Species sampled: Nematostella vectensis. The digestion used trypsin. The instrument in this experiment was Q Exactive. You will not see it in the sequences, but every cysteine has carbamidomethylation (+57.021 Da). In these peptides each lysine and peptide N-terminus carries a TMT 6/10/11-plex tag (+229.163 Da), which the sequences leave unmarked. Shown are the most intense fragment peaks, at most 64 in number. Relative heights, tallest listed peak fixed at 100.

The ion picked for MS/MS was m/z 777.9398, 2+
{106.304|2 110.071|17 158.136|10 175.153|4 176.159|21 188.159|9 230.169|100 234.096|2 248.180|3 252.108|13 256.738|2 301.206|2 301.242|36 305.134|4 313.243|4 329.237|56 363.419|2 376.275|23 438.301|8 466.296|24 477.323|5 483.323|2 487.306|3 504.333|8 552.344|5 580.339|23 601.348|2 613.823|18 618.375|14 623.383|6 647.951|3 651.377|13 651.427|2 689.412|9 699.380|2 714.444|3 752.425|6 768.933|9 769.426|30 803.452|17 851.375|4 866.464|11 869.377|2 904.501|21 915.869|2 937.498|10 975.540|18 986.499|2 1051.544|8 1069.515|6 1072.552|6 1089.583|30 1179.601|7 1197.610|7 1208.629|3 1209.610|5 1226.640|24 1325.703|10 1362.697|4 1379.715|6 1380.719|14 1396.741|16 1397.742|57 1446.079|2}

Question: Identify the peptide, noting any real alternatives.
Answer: VHNATNANQK (confidence 0.99)

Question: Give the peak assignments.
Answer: y1 at 376.275, y2 at 504.333, y3 at 618.375, y4 at 689.412, y5 at 803.452, y6 at 904.501, y7 at 975.540, y8 at 1089.583, y9 at 1226.640, y9^2 at 613.823, b1 at 329.237, b2 at 466.296, b3 at 580.339, b4 at 651.377, b5 at 752.425, b6 at 866.464, b7 at 937.498, b8 at 1051.544, b9 at 1179.601, y2-NH3 at 487.306, y3-NH3 at 601.348, y8-NH3 at 1072.552, y9-H2O at 1208.629, y9-NH3 at 1209.610, a1 at 301.242, a2 at 438.301, a3 at 552.344, a4 at 623.383, precursor-H2O^2 at 768.933, precursor-NH3^2 at 769.426, internal HN at 252.108, H immonium at 110.071, cleaved tag at 230.169

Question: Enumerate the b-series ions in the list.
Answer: b1, b2, b3, b4, b5, b6, b7, b8 and b9.

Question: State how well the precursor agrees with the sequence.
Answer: Calc. m/z 777.9413, error -1.9 ppm.

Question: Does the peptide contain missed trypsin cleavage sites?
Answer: Zero missed sites.

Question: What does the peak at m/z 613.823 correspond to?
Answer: m/z 613.823 = y9^2; the last 9 residues (HNATNANQK), charge 2+.